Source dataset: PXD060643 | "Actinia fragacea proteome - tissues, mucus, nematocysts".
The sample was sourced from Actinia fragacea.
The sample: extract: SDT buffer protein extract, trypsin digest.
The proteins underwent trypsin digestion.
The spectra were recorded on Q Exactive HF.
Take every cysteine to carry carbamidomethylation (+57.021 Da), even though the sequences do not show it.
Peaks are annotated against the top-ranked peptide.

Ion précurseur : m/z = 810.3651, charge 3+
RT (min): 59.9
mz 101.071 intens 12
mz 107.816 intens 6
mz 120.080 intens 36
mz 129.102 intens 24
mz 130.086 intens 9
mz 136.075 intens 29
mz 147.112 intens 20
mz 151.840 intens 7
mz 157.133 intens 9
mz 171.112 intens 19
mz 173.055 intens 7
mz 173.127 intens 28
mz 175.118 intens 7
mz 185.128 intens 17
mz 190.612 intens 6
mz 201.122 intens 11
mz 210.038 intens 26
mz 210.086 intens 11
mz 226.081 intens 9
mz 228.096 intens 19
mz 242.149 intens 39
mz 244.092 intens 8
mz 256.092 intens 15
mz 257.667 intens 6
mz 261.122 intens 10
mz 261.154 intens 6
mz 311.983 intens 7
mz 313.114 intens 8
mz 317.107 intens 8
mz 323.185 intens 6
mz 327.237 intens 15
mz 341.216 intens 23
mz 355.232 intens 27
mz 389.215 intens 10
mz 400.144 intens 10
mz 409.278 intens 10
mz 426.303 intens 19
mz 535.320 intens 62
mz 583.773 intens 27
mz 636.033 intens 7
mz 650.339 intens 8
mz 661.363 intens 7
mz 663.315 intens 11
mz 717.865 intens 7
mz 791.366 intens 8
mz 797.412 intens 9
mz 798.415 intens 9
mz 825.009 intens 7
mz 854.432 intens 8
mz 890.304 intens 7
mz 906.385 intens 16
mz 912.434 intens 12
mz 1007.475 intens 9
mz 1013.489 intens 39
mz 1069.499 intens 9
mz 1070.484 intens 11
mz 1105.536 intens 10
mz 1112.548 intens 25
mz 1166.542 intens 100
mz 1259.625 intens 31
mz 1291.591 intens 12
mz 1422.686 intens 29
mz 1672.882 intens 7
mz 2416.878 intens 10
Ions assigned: F immonium = 120.080, y1-H2O = 129.102, y1-NH3 = 130.086, Y immonium = 136.075, y1 = 147.112, b2 = 173.055, b3-H2O = 256.092, b4-H2O = 313.114, internal-SND = 317.107, internal-PYK = 389.215, b5-H2O = 400.144, y4 = 535.320, y5 = 650.339, y6 = 797.412, b10-H2O = 890.304, y7 = 912.434, y8 = 1013.489, y9 = 1112.548, y10 = 1259.625, y11 = 1422.686
Likeliest peptide: DGTGSSSSNDVYFVTDFDPYKK, 0.90
Error: +1.2 ppm
Share of listed intensity explained: 38%
Bond coverage: 10 of 21
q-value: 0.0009
Protein match: Uncharacterized protein LOC116302554 (LOC116302554, A0A6P8IME2)